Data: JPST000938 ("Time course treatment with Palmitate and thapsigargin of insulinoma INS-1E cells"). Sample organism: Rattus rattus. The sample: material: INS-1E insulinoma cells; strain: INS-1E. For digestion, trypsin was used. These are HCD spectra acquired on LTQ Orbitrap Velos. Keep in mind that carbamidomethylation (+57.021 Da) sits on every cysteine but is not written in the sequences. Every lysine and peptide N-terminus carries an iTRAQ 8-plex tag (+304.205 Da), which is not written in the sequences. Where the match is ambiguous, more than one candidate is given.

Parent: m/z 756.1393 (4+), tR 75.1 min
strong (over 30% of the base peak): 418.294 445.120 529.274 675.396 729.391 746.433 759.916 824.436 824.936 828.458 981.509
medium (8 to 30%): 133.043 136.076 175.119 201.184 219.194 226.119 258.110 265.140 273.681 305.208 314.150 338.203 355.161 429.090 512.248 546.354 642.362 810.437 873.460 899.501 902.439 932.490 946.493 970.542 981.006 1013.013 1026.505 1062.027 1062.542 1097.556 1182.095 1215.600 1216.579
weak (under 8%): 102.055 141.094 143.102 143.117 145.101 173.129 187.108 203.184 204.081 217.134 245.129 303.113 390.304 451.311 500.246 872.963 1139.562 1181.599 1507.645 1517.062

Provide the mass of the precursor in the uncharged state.
By the relation M = (m/z − 1.00728) × 4, M is 3020.528 Da.

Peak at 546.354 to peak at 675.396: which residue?
The residue mass of glutamate (E) is 129.043, which matches the gap of 129.042.

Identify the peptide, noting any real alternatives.
LQEAPGSFRLDEPFCAAVSIPQER (99%)

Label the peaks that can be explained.
imm(E) (102.055); imm(C(cam)) (133.043); y1 (175.119); int VS (187.108); int PF-28 (217.134); int PQ (226.119); int PF (245.129); int QE (258.110); y4^2 (265.140); int CAA (303.113); cleaved tag (305.208); int PQE (355.161); a1 (390.304); b1 (418.294); y4-17 (512.248); y4 (529.274); b2 (546.354); y5 (642.362); b3 (675.396); y6 (729.391); b4 (746.433); b11^2 (759.916); y7-18 (810.437); b12^2 (824.436); b12^2 iso1 (824.936); y7 (828.458); b13^2 (872.963); b13^2 iso1 (873.460); y8 (899.501); b14^2 (946.493); y9 (970.542); b15^2 (1026.505); b16^2 (1062.027); b16^2 iso1 (1062.542); b17^2 (1097.556); b19-18^2 (1181.599); b19-17^2 (1182.095)

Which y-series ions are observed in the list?
y1, y4, y5, y6, y7, y8 and y9.